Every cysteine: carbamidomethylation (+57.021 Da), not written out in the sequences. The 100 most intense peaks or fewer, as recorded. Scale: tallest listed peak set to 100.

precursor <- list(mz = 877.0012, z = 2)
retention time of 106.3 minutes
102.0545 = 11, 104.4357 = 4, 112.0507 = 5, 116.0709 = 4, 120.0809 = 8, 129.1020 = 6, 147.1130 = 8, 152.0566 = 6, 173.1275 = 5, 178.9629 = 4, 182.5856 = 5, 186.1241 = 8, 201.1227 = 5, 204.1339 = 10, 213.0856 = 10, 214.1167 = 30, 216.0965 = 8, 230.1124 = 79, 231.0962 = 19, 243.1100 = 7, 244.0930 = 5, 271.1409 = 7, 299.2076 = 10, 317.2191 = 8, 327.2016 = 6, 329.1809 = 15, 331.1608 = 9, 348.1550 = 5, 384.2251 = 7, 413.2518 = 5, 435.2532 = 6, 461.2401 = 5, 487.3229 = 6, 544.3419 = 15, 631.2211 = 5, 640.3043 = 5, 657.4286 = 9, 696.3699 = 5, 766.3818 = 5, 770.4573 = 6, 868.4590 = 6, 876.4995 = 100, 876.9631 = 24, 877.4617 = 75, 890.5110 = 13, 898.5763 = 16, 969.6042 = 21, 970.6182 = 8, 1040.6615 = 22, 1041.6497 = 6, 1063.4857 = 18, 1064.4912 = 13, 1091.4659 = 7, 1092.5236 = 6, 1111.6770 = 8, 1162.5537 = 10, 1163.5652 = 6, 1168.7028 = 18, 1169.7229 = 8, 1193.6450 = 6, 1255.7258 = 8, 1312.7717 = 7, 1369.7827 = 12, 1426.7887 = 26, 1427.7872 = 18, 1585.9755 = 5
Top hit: GGVIGGGSGAAAGAIIGGLIGK
Confidence: 99%
Modified residues: none
Molecular formula: C76H133N23O24
Calculated mass: 1751.9894 Da
Share of listed intensity explained: 36%
Cleavages seen: 16 of 21
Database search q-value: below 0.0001
Neutral mass: 1751.988 Da
Stretches of unproven order: G1-V3, G13-I15, G18-L19
Assignments:
- y1-H2O, 129.1020
- y1, 147.1130
- a3, 186.1241
- y2, 204.1339
- b3, 214.1167
- internal-SGA, 216.0965
- internal-GAAA, 271.1409
- y3-H2O, 299.2076
- y3, 317.2191
- b4, 327.2016
- b5, 384.2251
- y5, 487.3229
- y6, 544.3419
- y7, 657.4286
- b11-H2O, 766.3818
- y19++, 770.4573
- y10, 898.5763
- y11, 969.6042
- y12, 1040.6615
- y13, 1111.6770
- y14, 1168.7028
- y15, 1255.7258
- y16, 1312.7717
- y17, 1369.7827
- y18, 1426.7887
- y18 M+1, 1427.7872

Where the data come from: Protease: trypsin. Acquisition details: instrument Orbitrap Exploris 480, fragmentation HCD.